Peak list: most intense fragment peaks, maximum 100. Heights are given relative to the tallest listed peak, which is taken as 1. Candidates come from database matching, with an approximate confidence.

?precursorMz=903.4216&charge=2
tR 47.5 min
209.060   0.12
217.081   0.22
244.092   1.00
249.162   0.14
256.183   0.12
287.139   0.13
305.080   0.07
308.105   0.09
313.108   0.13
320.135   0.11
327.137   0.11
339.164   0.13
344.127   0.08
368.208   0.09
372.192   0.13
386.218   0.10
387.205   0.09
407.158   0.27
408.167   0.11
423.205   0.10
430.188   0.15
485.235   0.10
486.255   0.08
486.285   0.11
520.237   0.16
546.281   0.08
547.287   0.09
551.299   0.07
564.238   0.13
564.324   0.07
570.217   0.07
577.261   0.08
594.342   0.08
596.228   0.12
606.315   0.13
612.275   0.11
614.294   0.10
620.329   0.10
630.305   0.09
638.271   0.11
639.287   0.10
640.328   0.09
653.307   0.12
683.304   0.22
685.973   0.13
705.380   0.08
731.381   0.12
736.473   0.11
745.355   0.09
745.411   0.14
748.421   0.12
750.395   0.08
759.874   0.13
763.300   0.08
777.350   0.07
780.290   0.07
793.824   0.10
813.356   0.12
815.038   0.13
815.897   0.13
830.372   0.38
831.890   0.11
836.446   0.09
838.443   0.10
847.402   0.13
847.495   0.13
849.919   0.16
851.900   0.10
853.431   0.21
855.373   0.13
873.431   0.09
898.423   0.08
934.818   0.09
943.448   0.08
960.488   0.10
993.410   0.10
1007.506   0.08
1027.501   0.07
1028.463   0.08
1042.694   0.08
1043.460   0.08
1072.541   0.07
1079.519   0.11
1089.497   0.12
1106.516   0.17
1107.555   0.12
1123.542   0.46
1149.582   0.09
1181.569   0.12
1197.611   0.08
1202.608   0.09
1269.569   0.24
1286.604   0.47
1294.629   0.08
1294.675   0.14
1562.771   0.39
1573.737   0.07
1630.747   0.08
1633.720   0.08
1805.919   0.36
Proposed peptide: DQYLYYLNRTQNQS (very high)
Modified residues: none
Calculated mass: 1804.8380 Da
Explained intensity: 33%
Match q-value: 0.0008
Measured neutral mass: 1804.829 Da
Residues the ladder does not order: D1-Q2, N8-R9, T10-S14
Identified fragments: {"y2-NH3": 217.081, "b2": 244.092, "b3": 407.158, "b4": 520.237, "y5": 577.261, "b5": 683.304, "y7-NH3": 830.372, "y7": 847.402, "y8-NH3": 943.448, "y8": 960.488, "y9-NH3": 1106.516, "y9": 1123.542, "y10-NH3": 1269.569, "y10": 1286.604, "y12": 1562.771}

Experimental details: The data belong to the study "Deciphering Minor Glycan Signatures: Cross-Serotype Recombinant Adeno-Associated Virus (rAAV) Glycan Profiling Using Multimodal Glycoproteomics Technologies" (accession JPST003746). rAAV preparations enriched with Urtica dioica lectin at protein level, optionally Asp-N digested and glycopeptides re-enriched with UDA; LC-MS/MS on timsTOF fleX for glycopeptide identification. Conditions of this sample: organism: adeno-associated virus (recombinant vector); material: purified recombinant AAV vector preparation. The peptides result from digestion with Asp-N. These spectra were measured on timsTOF fleX MALDI-2.